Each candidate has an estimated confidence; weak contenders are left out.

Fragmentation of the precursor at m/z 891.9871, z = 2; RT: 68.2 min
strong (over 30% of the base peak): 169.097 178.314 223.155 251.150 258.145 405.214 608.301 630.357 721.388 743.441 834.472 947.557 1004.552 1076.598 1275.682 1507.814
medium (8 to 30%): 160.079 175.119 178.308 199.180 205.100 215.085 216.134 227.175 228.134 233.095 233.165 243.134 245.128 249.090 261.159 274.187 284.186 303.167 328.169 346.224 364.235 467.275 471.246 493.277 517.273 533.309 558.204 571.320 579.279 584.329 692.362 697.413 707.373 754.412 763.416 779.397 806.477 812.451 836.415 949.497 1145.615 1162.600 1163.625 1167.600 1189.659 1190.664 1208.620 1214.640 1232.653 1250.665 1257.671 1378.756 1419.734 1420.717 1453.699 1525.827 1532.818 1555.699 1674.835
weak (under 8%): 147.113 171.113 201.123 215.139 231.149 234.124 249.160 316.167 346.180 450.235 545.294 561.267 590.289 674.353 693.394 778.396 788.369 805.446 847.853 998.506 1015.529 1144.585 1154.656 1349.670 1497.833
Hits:
* HLIEDLIIESSKFPAA, very high, 99%
Elemental formula: C82H131N19O25; Intensity explained: 57%; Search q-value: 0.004; From protein: Dematin (DMTN, Q08495); Taxon: Homo sapiens; Precursor neutral mass: 1781.960 Da; Cleavage: one end was not made by the enzyme
Fragment matches: int PA (169.10), int LI-CO (199.18), int IE-CO (215.14), int SK (216.13), a2 (223.16), int LI (227.18), int IE (243.13), int FP (245.13), b2 (251.15), y3 (258.15), int SSK (303.17), int FPA (316.17), b3-H2O (346.22), b3 (364.24), y4 (405.21), int SSKF (450.24), int LIED (471.25), b4 (493.28), y5 (533.31), b5-H2O (590.29), b5 (608.30), a6 (693.39), y7 (707.37), b6 (721.39), b13-H2O 2+ (754.41), b13 2+ (763.42), a7 (806.48), b7 (834.47), y8 (836.42), b8 (947.56), y9 (949.50), b9 (1076.60), b10-H2O (1145.62), b10 (1163.63), b11-H2O (1232.65), b11 (1250.67), b12 (1378.76), y13 (1419.73), a13 (1497.83), b13-H2O (1507.81), b13 (1525.83), y14 (1532.82)

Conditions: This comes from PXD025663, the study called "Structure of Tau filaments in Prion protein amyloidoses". Sample species: Homo sapiens. The enzyme used for digestion was trypsin. Tandem mass spectra were obtained on Orbitrap Fusion Lumos by means of HCD fragmentation.